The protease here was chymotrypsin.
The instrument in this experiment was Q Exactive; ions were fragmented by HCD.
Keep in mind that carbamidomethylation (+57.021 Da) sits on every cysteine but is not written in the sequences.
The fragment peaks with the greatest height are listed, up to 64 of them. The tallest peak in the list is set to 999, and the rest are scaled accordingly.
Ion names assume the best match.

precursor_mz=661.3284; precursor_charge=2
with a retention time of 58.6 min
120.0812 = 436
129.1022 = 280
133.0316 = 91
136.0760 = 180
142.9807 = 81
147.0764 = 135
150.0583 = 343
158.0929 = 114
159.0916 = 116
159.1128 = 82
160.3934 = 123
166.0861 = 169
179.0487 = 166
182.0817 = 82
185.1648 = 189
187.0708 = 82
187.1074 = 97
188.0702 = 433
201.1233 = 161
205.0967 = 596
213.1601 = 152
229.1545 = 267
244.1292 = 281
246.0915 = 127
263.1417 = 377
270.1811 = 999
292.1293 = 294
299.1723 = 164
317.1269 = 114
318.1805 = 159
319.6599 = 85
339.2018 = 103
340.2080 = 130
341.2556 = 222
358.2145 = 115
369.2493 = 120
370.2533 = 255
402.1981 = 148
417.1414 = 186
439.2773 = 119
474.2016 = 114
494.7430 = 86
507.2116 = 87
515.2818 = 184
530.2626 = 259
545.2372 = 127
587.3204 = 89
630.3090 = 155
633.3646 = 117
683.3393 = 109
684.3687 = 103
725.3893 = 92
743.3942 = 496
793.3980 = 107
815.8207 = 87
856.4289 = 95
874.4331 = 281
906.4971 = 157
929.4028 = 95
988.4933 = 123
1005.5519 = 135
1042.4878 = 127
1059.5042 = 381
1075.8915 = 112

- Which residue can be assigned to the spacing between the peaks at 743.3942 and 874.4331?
  Gap of 131.0389 observed, consistent with residue mass 131.0405 for methionine (M).

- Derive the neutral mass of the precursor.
  Neutral mass: 1320.642 Da; formula: (m/z − 1.00728) × 2.

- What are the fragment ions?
  y1 +M	150.0583
y2 +L	263.1417
b4	402.1981
b5 +I	515.2818
b6 +D	630.3090
b7 +L	743.3942
b8 +M	874.4331
b9^2 +N	494.7430
b10 +A	1059.5042
b10^2	530.2626
b7-H2O	725.3893
b8-H2O	856.4289
b10-NH3	1042.4878
internal NAL	299.1723
internal MNA	317.1269
internal DLMN	474.2016

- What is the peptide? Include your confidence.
  DSKAIDLMNALM - 0.99

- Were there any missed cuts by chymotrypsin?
  2 (after L7 and L11).

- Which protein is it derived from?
  Spermatid perinuclear RNA-binding protein (STRBP, Q96SI9), residues 382 to 393.